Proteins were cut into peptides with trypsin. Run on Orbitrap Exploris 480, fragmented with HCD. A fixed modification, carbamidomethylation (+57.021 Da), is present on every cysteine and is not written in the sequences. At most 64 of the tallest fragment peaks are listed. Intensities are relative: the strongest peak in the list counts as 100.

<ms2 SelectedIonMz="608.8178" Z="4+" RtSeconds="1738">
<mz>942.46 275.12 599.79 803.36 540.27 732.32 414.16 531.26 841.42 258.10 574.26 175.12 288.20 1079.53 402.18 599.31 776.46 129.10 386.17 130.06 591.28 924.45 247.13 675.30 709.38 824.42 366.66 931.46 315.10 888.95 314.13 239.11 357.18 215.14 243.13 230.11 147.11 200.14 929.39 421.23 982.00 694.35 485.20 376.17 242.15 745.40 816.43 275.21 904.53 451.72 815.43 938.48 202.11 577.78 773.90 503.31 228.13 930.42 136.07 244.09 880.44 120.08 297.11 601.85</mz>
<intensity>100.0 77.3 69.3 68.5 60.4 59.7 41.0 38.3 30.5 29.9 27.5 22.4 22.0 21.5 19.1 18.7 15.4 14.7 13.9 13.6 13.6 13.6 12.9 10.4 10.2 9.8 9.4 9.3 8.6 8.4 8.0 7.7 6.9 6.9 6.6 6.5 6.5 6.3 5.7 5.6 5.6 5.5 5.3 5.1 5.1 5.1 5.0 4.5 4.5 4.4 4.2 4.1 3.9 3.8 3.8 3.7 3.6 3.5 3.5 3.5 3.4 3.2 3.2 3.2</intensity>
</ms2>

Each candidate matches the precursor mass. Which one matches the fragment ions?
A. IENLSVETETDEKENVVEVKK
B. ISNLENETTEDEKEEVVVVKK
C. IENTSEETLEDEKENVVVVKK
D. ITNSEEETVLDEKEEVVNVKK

It's A: IENLSVETETDEKENVVEVKK. The matched b and y ions number 12 for A, 4 for B, 5 for C and 4 for D.

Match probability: 0.99
Fragment ions:
* 147.11 = y1
* 275.21 = y2
* 503.31 = y4
* 709.38 = y12^2
* 773.90 = y13^2
* 824.42 = y14^2
* 888.95 = y15^2
* 938.48 = y16^2
* 982.00 = y17^2
* 243.13 = b2
* 357.18 = b3
* 1079.53 = b19^2
* 129.10 = y1-H2O
* 815.43 = y14-H2O^2
* 880.44 = y15-NH3^2
* 540.27 = b5-NH3
* 215.14 = a2